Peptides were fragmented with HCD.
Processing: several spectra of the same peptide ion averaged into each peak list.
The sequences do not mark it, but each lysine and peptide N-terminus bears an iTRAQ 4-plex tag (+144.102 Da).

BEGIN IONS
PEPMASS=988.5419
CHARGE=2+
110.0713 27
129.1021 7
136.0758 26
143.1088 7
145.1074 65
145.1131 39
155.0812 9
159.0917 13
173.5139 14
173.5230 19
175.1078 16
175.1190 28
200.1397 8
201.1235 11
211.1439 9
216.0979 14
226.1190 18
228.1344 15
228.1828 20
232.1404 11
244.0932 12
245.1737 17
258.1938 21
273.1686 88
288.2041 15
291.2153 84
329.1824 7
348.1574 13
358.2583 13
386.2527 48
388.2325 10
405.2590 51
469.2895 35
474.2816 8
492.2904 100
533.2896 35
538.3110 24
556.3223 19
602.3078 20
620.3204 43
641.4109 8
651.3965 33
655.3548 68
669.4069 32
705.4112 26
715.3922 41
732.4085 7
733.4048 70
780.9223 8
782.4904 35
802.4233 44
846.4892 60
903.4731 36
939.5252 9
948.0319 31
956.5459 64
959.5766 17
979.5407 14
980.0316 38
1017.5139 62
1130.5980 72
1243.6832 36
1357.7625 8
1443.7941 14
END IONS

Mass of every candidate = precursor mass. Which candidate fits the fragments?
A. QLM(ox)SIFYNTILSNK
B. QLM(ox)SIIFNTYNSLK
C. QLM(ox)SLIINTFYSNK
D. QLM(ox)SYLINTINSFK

Choice C, QLM(ox)SLIINTFYSNK.

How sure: secure
Peaks accounted for: 136.0758 (imm Y) | 145.1074 (whole tag) | 200.1397 (internal IN-CO) | 201.1235 (internal SL) | 216.0979 (internal NT) | 228.1344 (internal IN) | 245.1737 (a1) | 273.1686 (b1) | 291.2153 (y1) | 329.1824 (internal INT) | 348.1574 (internal LM(ox)S) | 358.2583 (a2) | 386.2527 (b2) | 388.2325 (y2-NH3) | 405.2590 (y2) | 469.2895 (b3-CH4SO) | 474.2816 (y3-H2O) | 492.2904 (y3) | 533.2896 (b3) | 556.3223 (b4-CH4SO) | 602.3078 (b4-H2O) | 620.3204 (b4) | 655.3548 (y4) | 669.4069 (b5-CH4SO) | 705.4112 (a5) | 715.3922 (b5-H2O) | 733.4048 (b5) | 782.4904 (b6-CH4SO) | 802.4233 (y5) | 846.4892 (b6) | 903.4731 (y6) | 956.5459 (parent-CH4SO(2+)) | 959.5766 (b7) | 979.5407 (parent-H2O(2+)) | 980.0316 (parent-NH3(2+)) | 1017.5139 (y7) | 1130.5980 (y8) | 1243.6832 (y9) | 1443.7941 (y11)